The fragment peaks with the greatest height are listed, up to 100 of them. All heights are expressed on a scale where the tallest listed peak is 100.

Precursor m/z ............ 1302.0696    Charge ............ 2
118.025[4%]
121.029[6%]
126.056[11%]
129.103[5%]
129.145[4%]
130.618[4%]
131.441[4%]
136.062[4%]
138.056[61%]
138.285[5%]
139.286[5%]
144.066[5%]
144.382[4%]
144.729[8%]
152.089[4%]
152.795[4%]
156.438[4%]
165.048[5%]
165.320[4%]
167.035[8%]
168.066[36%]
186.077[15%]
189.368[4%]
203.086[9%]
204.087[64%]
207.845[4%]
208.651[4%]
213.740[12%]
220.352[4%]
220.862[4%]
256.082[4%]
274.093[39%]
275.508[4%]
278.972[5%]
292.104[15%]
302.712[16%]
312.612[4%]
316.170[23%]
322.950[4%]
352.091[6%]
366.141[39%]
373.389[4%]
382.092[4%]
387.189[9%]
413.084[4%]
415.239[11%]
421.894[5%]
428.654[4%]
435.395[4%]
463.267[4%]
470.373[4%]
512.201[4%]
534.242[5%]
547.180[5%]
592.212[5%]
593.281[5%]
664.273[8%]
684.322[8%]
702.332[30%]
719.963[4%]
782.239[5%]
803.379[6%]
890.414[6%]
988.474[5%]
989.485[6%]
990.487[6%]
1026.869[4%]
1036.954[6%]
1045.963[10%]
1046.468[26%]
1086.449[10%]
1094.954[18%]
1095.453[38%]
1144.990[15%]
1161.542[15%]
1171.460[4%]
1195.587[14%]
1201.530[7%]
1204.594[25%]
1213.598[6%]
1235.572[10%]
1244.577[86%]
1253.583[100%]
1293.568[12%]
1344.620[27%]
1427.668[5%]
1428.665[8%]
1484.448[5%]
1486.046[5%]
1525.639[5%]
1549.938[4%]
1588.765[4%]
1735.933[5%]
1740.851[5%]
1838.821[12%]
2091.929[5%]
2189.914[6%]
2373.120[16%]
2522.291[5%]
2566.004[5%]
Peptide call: AMIVPS(+79.97)SPSKT(+79.97)PEEVSTPAEEEK
Confidence: 40%
Close rivals: AMIVPSSPS(+79.97)KT(+79.97)PEEVSTPAEEEK - 35%; AMIVPSS(+79.97)PSKT(+79.97)PEEVSTPAEEEK - 15%
Fragment ions (top candidate): [(534.242, "y4"), (702.332, "y6"), (803.379, "y7"), (890.414, "y8"), (989.485, "y9"), (1344.620, "y12"), (1525.639, "y13"), (1094.954, "y19++"), (203.086, "b2"), (316.170, "b3"), (415.239, "b4"), (129.103, "y1-H2O"), (387.189, "y3-H2O"), (684.322, "y6-H2O"), (1427.668, "y13-H3PO4"), (1045.963, "y19-H3PO4++"), (1086.449, "y19-NH3++"), (1161.542, "b11-H3PO4"), (1293.568, "p-NH3++"), (990.487, "y9 isotope"), (1095.453, "y19++ isotope"), (1428.665, "y13-H3PO4 isotope")]

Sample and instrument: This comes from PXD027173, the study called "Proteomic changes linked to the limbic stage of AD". Sample origin: Homo sapiens. Cryostat sections lysed in SDS/DTT, alkylated, ethanol precipitated; lysines chemically acetylated with NAS-d3 for global/acetylome, or Fe(III)-IMAC phosphopeptide enrichment; tryptic digestion; nanoLC C18 on Q Exactive HF-X, top20 or top15 DDA. Sample conditions: material: brain tissue, perirhinal cortex; clinical group: Alzheimer's disease (Braak stage III-IV); extract: Fe(III)-IMAC phosphopeptide enrichment. The digest was prepared with trypsin. The data were collected using HCD fragmentation.